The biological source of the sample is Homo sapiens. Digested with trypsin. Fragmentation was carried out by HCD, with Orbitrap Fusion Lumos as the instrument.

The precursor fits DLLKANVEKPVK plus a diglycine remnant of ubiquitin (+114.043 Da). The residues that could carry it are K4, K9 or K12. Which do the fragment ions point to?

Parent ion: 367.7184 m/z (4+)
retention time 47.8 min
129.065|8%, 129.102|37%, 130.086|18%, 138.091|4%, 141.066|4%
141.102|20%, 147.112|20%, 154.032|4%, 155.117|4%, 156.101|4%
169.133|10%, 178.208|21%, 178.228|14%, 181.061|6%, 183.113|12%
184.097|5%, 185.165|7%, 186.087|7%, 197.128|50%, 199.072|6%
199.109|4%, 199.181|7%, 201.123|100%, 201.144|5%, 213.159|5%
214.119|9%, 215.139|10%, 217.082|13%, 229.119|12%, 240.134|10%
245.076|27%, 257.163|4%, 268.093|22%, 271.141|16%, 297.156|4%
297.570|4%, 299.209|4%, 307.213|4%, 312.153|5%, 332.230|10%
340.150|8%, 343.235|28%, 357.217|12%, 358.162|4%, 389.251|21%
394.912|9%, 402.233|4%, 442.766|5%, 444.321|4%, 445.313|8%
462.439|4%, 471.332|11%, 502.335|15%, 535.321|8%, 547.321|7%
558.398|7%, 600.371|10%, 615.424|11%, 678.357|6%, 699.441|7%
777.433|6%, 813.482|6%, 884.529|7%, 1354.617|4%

So it is K4: DLLK[+114.0429]ANVEKPVK. y4 at 471.332, y5 at 600.371 and y8 at 884.529 will fit K4 but will not fit K9. Checked against y1 at 147.112, y3 at 343.235 and y4 at 471.332: K4 fits, no fit for K12.

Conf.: 99%
Assigned peaks:
| m/z | ion |
|---|---|
| 201.12 | a2 |
| 129.10 | y1-H2O |
| 343.24 | y3 |
| 147.11 | y1 |
| 130.09 | y1-NH3 |
| 229.12 | b2 |
| 357.22 | int(VEK) |
| 471.33 | y4 |
| 600.37 | y5 |
| 884.53 | y8 |
| 699.44 | y6 |
| 813.48 | y7 |
| 442.77 | y8++ |